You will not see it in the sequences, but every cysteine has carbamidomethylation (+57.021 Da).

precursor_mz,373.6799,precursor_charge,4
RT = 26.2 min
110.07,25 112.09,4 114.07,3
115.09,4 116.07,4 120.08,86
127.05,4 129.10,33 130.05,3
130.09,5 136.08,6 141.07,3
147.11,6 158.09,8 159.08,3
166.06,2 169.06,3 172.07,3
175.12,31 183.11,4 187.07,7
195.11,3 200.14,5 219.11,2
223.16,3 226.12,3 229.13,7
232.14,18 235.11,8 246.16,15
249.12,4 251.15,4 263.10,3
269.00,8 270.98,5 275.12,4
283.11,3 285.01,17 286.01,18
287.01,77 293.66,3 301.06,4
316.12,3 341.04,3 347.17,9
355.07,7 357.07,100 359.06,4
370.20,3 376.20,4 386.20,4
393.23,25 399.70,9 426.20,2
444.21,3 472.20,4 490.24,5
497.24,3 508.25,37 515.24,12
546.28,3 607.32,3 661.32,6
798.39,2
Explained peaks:
175.12 y1
232.14 y2
347.17 y3
661.32 y6
798.39 y7
399.70 y7++
158.09 y1-NH3
249.12 a2
110.07 immonium H
112.09 immonium R-NH3
120.08 immonium F
Candidates, best first:
- FEGNFVHGEKN(deam)GR: 65%
- something unlisted: 35%

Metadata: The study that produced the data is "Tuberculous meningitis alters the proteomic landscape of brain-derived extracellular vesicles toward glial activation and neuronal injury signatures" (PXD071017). organism=Oryctolagus cuniculus. Conditions of this sample: material: brain-derived extracellular vesicles. Protease for the digest: trypsin. Source instrument: Orbitrap Exploris 240.